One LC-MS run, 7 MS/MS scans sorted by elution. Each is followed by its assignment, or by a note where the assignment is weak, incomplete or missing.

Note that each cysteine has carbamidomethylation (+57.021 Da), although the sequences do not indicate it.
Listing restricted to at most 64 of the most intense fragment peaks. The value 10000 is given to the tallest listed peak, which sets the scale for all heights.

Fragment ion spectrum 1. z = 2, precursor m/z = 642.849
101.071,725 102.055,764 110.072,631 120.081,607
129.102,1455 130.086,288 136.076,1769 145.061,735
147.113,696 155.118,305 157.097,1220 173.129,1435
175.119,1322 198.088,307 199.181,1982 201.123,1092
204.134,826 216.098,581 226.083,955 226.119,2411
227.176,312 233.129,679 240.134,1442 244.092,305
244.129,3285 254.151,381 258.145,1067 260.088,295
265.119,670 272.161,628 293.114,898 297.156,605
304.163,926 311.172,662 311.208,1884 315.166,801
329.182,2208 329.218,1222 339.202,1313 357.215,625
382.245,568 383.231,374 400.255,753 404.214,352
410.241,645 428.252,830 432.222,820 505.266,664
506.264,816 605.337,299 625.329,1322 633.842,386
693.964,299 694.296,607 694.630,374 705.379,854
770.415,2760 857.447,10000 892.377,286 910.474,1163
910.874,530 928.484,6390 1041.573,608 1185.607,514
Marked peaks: 175.119 y1 +R; 304.163 y2 +E; 432.222 y3 +Q; 770.415 y6 +QPL; 857.447 y7 +S; 928.484 y8 +A; 1041.573 y9 +L; 1185.607 y11 +GS; 157.097 b2 +VG; 244.129 b3 +S; 357.215 b4 +L; 428.252 b5 +A; 910.474 y8-H2O; 226.119 b3-H2O; 339.202 b4-H2O; 410.241 b5-H2O; 625.329 b7-H2O; 129.102 a2; 329.218 a4; 400.255 a5; 633.842 p-H2O^2+; 145.061 int GS; 173.129 int SL-CO; 198.088 int SQ-H2O; 201.123 int SL; 216.098 int SQ; 240.134 int GSL-H2O; 254.151 int SLA-H2O; 258.145 int GSL; 272.161 int SLA; 329.182 int GSLA; 101.071 immonium Q; 102.055 immonium E
Top candidate: VGSLASQPLQER
Match probability: 0.99
Runners-up: none
Mods: none
Bonds covered: 9 of 11
Protein match: Apolipoprotein E (APOE, Q28502)
Order not fixed by the main ion series: Q7-L9

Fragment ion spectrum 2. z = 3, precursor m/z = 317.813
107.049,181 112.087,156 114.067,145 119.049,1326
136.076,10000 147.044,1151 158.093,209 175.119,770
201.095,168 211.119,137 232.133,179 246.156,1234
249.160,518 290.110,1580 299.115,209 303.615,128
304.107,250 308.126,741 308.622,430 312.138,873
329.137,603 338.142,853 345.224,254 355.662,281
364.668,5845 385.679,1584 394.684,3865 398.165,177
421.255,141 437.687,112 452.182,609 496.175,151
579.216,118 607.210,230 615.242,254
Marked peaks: 175.119 y1 +R; 246.156 y2 +A; 345.224 y3 +V; 338.142 y5^2+ +YE[Cation:Ca]; 394.684 y6^2+ +L; 607.210 b4; 158.093 y1-NH3; 329.137 y5-H2O^2+; 385.679 y6-H2O^2+; 249.160 a2; 579.216 a4; 312.138 p-NH3^3+; 112.087 immonium R-NH3; 136.076 immonium Y
Top candidate: YLYEVAR with a calcium ion in place of two protons (+37.947 Da); the site is not settled
Match probability: 0.90
Runners-up: none

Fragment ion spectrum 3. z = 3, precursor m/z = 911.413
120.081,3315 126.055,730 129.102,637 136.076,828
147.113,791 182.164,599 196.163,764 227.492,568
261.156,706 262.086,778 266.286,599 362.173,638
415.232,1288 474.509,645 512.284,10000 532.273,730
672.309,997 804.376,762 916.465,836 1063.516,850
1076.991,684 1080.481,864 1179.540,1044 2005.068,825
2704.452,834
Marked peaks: 147.113 y1 +K; 261.156 y3 +GG; 415.232 y5 +PG; 512.284 y6 +P; 672.309 y7 +C; 916.465 b9; 532.273 b10^2+ +F; 129.102 y1-H2O; 262.086 int CT; 362.173 int FVD; 120.081 immonium F; 136.076 immonium Y
Top candidate: GRVPAGQSYFVDFGSTECTCPPGGGK selected as M+1
Match probability: 0.90
Runners-up: none
Mods: only the fixed ones
Bonds covered: 7 of 25
Protein match: Fibulin-2 (FBLN2, F6UHI1)
Order not fixed by the main ion series: G1-Y9, V11-T19, P22-G23

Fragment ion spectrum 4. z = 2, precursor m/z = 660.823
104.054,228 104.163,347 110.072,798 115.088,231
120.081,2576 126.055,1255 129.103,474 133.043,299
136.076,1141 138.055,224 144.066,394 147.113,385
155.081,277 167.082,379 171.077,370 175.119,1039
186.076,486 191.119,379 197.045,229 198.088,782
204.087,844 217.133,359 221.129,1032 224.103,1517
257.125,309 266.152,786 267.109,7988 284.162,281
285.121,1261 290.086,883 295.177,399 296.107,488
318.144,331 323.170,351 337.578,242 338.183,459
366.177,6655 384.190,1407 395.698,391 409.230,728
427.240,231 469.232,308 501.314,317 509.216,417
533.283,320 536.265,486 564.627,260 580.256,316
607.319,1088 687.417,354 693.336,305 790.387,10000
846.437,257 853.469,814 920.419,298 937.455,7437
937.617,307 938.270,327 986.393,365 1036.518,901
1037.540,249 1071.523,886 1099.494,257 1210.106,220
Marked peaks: 175.119 y1 +R; 509.216 y4 +SCS; 580.256 y5 +A; 693.336 y6 +L; 790.387 y7 +P; 395.698 y7^2+; 937.455 y8 +F; 469.232 y8^2+; 1036.518 y9 +V; 198.088 b2 +[Carbamyl]-GP; 285.121 b3 +S; 384.190 b4 +V; 920.419 y8-NH3; 267.109 b3-H2O; 366.177 b4-H2O; 257.125 a3; 266.152 int PSV-H2O; 284.162 int PSV; 120.081 immonium F; 133.043 immonium C(cam)
Top candidate: [Carbamyl]-GPSVFPLASCSR
Match probability: 0.85
Runners-up: none of these - 0.15
Mods: carbamylation on the N-terminus
Bonds covered: 8 of 11
Order not fixed by the main ion series: G1-P2, S9-S11

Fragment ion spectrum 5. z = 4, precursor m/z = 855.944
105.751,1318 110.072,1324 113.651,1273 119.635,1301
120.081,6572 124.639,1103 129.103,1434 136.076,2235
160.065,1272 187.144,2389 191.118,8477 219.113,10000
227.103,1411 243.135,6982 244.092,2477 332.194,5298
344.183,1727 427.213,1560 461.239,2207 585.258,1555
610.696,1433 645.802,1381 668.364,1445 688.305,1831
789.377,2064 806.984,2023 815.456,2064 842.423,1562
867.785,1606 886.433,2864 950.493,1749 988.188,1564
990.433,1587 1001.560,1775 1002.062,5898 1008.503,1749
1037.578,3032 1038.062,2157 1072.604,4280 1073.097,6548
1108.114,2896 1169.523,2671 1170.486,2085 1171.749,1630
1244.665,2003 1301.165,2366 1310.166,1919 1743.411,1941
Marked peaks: 815.456 y15^2+; 1001.560 y19^2+; 1072.604 y21^2+ +AA; 1108.114 y22^2+ +A; 1244.665 y25^2+ +GSE; 219.113 b2 +AF; 332.194 b3 +L; 461.239 b4 +E; 129.103 y1-H2O; 191.118 a2; 120.081 immonium F; 1002.062 y19^2+ isotope; 1073.097 y21^2+ isotope
Top candidate: AFLEVNEEGSEAAASTAIGIAGRSLNPNRVTFK selected as M+1
Match probability: 0.85
Runners-up: AFLEVN[Deamidated]EEGSEAAASTAIGIAGRSLNPNRVTFK - 0.05
A deamidated peptide is hard to tell from a heavier isotope of the unmodified one.
Mods: none
Bonds covered: 8 of 32
Protein match: Antithrombin-III (SERPINC1, A0N066)
Order not fixed by the main ion series: A1-F2, V5-E8, G9-E11, S15-I18, G19-K33

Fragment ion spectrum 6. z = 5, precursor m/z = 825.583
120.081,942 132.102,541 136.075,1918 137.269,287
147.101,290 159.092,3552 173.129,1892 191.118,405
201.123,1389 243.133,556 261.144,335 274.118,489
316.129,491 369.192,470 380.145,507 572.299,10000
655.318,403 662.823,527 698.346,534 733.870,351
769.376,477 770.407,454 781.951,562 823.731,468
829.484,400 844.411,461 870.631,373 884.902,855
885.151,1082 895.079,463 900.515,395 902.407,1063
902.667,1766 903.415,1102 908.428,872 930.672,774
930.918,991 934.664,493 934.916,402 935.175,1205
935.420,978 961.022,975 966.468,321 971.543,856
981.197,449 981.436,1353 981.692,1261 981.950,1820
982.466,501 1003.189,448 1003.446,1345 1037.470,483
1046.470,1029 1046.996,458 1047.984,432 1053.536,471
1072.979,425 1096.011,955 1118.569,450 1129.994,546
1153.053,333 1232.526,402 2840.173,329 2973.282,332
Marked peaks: 572.299 y9^2+; 908.428 y15^2+; 981.950 y16^2+ +F; 1046.470 y17^2+ +E; 1096.011 y18^2+ +V; 895.079 y22^3+; 201.123 b2 +LS; 1037.470 y17-H2O^2+; 369.192 b3-H2O; 173.129 a2; 274.118 int SW; 120.081 immonium F; 136.075 immonium Y; 159.092 immonium W
Top candidate: LSWEAGDDHNSNISEYIVEFEGNKEDPGRWEELTR selected as M+2
Match probability: 0.55
Runners-up: none of these - 0.45

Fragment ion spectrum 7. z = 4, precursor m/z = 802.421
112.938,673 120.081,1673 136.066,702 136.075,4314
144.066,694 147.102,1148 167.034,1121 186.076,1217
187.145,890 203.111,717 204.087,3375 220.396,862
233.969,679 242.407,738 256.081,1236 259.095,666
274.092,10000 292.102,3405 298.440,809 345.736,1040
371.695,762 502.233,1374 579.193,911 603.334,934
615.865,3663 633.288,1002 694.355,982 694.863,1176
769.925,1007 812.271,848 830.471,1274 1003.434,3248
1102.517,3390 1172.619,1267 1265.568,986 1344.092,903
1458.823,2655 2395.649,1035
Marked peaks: 603.334 y6; 830.471 y8 +NI; 1172.619 y11 +DQV; 769.925 y15^2+; 1003.434 b8; 502.233 b8^2+; 1102.517 b9 +V; 1265.568 b10 +Y; 633.288 b10^2+; 120.081 immonium F; 136.075 immonium Y
Top candidate: NPREDYLDVYVFGVGPLVDQVNINALASK selected as M+1
Match probability: 0.60
Runners-up: none of these - 0.40

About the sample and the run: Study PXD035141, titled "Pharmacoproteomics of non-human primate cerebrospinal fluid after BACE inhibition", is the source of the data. Organism(s): Macaca mulatta. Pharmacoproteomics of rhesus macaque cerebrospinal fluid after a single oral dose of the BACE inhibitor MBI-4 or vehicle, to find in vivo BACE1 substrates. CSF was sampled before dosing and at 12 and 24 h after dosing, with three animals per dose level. Recorded for this sample: material: cerebrospinal fluid. Digestion protease: trypsin. How were the spectra acquired? On Q Exactive, using HCD.